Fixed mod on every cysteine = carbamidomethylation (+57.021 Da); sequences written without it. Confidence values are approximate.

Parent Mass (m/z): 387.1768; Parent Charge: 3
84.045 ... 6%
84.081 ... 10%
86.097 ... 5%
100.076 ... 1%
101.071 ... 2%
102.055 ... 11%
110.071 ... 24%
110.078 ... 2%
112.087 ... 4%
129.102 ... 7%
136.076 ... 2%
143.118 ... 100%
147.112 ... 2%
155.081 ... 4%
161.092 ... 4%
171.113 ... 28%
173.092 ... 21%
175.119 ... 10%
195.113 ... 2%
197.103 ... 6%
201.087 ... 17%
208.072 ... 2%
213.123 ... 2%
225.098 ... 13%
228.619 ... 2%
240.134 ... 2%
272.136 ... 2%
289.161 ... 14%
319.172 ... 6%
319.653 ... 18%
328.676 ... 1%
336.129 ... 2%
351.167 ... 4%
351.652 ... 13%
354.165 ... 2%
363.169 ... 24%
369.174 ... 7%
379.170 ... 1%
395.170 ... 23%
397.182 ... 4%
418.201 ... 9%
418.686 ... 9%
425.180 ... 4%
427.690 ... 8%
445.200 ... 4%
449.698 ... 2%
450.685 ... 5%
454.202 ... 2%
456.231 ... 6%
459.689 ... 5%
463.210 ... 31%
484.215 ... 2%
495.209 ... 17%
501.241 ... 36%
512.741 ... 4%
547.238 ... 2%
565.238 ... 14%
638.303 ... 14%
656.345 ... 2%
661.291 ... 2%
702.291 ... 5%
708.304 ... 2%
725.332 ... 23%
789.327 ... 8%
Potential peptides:
* AVAESHM(ox)ENR (very high, 99%)
Cleavages seen: 8 of 9 | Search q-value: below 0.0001 | Neutral mass: 1158.509 Da | Order not shown by the fragments: A1-V2
Ions assigned: 175.119 y1; 289.161 y2; 418.201 y3; 565.238 y4; 702.291 y5; 351.652 y5 2+; 789.327 y6; 395.170 y6 2+; 459.689 y7 2+; 495.209 y8 2+; 171.113 b2; 272.136 y2-NH3; 501.241 y4-CH4SO; 638.303 y5-CH4SO; 319.653 y5-CH4SO 2+; 725.332 y6-CH4SO; 363.169 y6-CH4SO 2+; 427.690 y7-CH4SO 2+; 450.685 y7-H2O 2+; 463.210 y8-CH4SO 2+; 143.118 a2; 173.092 int AE-CO; 197.103 int SH-CO; 201.087 int AE; 225.098 int SH; 425.180 int AESH; 84.045 E-H2O immonium; 102.055 E immonium; 110.071 H immonium; 112.087 R-NH3 immonium

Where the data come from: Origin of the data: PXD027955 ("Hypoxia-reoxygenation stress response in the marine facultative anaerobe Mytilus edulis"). Derived from Mytilus edulis. Sample details: material: digestive gland mitochondria; extract: phosphoprotein enrichment; treatment: hypoxia-reoxygenation (10 min anoxia, 15 min reoxygenation). Peptides were generated by digestion with trypsin. The peptides were measured on Q Exactive.